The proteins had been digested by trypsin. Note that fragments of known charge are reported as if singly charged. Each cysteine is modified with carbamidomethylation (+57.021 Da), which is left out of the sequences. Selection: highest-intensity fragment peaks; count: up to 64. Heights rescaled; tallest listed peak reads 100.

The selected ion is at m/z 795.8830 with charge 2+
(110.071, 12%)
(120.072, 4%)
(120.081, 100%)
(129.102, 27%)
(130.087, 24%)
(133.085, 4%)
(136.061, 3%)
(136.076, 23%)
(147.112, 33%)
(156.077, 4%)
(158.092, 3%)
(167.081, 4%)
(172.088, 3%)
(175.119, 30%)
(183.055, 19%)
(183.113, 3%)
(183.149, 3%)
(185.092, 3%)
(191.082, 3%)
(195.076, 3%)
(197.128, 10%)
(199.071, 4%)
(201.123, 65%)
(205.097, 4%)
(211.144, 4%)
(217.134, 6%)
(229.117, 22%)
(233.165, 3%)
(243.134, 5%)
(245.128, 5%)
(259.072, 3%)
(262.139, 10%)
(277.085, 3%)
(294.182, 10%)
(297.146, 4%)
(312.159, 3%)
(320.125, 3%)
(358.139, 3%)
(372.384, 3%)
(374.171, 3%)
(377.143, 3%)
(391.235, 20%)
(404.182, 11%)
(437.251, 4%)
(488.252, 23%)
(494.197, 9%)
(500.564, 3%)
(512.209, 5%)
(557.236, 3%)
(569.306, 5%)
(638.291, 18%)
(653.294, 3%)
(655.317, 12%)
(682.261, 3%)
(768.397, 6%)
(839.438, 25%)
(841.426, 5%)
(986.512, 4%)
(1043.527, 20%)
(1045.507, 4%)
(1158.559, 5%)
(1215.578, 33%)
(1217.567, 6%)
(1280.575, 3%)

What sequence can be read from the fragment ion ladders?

For precursor m/z 795.8830 and charge 2+: neutral mass 1589.751 Da.

Start at 19.018 (water plus a proton) and follow the y series from the C-terminus:
y1 175.119: +156.101 = R
y3 437.251: +262.132 = maybe V + Y; order not shown
y ion 655.317: +218.066 = maybe A + M(+15.99), or M + S; order not shown
y ion 768.397: +113.080 = L/I
y ion 839.438: +71.041 = A
y ion 986.512: +147.074 = F
y ion 1043.527: +57.015 = G
y ion 1158.559: +115.032 = D
y ion 1215.578: +57.019 = G
Mass difference, last y ion to MH+: 375.18 = a gap, not read here

So far the sequence reads <375.18>GDGFAL<218.066><262.132>R, with masses in place of the unread parts. Mass does not tell L from I, so L stands for either.

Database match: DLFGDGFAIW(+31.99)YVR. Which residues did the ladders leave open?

Gap 375.18 -> DLF (375.179)
Gap 218.066 -> W(+31.99) (218.069)
Gap 262.132 -> YV (262.132)
The whole peptide comes to 1589.751 Da, against 1589.751 measured.

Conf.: 0.90
Peak identities:
  120.08 imm. F
  136.08 imm. Y
  158.09 y1-NH3
  175.12 y1
  201.12 a2
  205.10 int(FG)
  229.12 b2
  320.13 int(FGD)
  377.14 int(FGDG)
  437.25 y3
  638.29 y4-NH3
  655.32 y4
  768.40 y5
  839.44 y6
  986.51 y7
  1043.53 y8
  1158.56 y9
  1215.58 y10